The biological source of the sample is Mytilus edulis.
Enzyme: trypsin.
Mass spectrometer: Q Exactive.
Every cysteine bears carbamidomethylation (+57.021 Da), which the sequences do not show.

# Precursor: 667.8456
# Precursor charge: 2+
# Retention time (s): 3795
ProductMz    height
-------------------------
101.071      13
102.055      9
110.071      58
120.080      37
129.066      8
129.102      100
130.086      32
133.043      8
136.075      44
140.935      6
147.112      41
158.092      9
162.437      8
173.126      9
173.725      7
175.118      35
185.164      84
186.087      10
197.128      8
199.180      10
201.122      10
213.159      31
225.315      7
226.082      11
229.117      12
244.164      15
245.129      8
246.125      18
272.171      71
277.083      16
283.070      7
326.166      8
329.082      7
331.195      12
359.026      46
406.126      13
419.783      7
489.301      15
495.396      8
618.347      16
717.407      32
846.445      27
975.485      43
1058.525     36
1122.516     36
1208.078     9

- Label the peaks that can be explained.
  147.112  y(1)
489.301  y(4)
618.347  y(5)
717.407  y(6)
846.445  y(7)
975.485  y(8)
1122.516  y(9)
213.159  b(2)
129.102  y(1)-H2O
130.086  y(1)-NH3
1058.525  y(9)-CH4SO
185.164  a(2)
406.126  int(M[+15.9949]EE)
101.071  immonium Q
102.055  immonium E

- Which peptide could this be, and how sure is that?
  VIM[+15.9949]EEVETQLK
P(correct): 0.99

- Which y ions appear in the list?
  y1, y4, y5, y6, y7, y8 and y9.

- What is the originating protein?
  GDAP1 (MEDL_45447, A0A8S3TGL8), residues 199 to 209.